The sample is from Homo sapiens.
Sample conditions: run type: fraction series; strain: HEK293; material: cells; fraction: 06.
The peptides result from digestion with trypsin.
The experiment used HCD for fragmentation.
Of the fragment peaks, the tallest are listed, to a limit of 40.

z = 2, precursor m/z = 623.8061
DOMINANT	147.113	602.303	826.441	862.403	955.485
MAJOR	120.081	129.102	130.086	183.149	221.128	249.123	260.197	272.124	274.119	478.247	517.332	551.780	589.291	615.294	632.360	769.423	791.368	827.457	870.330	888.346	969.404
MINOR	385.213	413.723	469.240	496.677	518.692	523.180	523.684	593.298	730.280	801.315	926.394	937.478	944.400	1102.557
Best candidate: (carb)-TFEGHDASVLK, 0.99
Mods: carbamylation on the N-terminus | Molecular formula: C54H83N15O19 | Monoisotopic mass: 1245.5990 Da | Cleavages seen: 10 of 10 | Protein match: Transducin beta-like protein 3 (TBL3, Q12788) | Protein positions: 558-568 | Species: Homo sapiens | Order not shown by the fragments: none
Peak assignments: y8+ = 826.441; y1+ = 147.113; y9+ = 955.485; y10++ = 551.780; immonium F = 120.081; b2-H2O+ = 274.119; parent-NH3++ = 615.294; y2+ = 260.197; b9-H2O+ = 969.404; y6+ = 632.360; y1-H2O+ = 129.102; y1-NH3+ = 130.086; b8+ = 888.346; y7+ = 769.423; b8-H2O+ = 870.330; y9++ = 478.247; y5+ = 517.332; y7++ = 385.213; y8++ = 413.723; y10+ = 1102.557; b7+ = 801.315; b6+ = 730.280; y9-H2O+ = 937.478; y9-H2O++ = 469.240